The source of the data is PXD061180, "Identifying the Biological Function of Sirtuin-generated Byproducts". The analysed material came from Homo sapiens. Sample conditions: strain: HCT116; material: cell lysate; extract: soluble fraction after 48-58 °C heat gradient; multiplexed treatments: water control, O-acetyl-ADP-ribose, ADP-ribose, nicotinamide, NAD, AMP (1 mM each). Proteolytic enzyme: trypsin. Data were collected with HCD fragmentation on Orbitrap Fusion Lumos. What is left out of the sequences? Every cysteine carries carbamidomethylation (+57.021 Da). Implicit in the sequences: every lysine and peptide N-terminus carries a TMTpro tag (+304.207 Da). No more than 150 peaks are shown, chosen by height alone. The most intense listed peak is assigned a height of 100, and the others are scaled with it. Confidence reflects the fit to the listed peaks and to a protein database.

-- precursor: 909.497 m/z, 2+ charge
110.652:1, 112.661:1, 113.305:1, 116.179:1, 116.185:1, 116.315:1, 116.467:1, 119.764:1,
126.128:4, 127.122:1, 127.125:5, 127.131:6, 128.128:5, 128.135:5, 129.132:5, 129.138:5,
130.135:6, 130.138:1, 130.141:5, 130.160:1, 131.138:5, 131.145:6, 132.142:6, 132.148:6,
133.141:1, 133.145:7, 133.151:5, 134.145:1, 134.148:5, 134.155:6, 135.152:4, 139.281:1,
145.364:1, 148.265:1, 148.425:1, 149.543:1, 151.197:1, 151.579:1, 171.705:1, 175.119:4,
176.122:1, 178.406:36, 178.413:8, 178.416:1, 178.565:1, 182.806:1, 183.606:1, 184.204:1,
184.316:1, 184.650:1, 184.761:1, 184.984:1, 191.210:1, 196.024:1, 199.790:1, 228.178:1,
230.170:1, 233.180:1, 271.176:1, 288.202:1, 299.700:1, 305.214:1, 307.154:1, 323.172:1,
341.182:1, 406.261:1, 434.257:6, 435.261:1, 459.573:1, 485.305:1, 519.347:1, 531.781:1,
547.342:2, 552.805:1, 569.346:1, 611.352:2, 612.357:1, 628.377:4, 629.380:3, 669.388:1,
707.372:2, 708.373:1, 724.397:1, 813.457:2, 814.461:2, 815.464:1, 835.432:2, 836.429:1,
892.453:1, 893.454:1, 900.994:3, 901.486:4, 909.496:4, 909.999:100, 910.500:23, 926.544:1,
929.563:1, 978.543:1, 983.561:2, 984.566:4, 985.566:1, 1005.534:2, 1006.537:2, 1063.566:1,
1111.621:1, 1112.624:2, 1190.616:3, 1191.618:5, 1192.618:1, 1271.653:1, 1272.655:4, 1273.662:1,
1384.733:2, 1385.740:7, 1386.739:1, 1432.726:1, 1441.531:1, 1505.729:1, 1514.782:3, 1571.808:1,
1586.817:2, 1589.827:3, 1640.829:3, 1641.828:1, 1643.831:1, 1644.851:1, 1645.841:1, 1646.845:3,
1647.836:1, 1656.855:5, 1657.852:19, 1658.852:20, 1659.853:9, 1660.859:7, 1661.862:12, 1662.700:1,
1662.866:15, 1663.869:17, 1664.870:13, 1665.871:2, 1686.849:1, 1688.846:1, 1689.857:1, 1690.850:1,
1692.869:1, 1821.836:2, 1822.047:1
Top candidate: ELCQGLGQPGSVLR
Certainty: 99%
Modified residues: only the fixed ones | Formula: C71[13C]7H133N21[15N]2O24S | Calculated mass: 1816.9790 Da | Matched intensity: 29% | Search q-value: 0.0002 | Protein match: Ribonuclease inhibitor (RNH1, P13489) | Position in protein: 360-373 | Observed mass: 1816.979 Da | Residues whose order the peaks leave open: G7-Q8, P9-V12
Peak identities:
y(1)	175.12
y(2)	288.20
y(6)	628.38
y(8)	813.46
y(9)	926.54
y(10)	983.56
y(11)	1111.62
y(12)	1271.65
y(13)	1384.73
b(1)	434.26
b(2)	547.34
b(3)	707.37
b(4)	835.43
b(5)	892.45
b(6)	1005.53
b(8)	1190.62
y(2)-NH3	271.18
y(6)-NH3	611.35
a(1)	406.26
a(2)	519.35
parent^2	909.50
whole tag	305.21
reporter	126.13
reporter	127.12
reporter	127.13
reporter	127.13
reporter	128.13
reporter	128.14
reporter	129.13
reporter	129.14
reporter	130.14
reporter	130.14
reporter	130.14
reporter	131.14
reporter	131.15
reporter	132.14
reporter	132.15
reporter	133.14
reporter	133.15
reporter	133.15
reporter	134.15
reporter	134.15
reporter	134.16
reporter	135.15
y(1) 13C	176.12
b(1) 13C	435.26
y(6)-NH3 13C	612.36
y(6) 13C	629.38
b(3) 13C	708.37
b(4) 13C	836.43
b(5) 13C	893.45
b(6) 13C	1006.54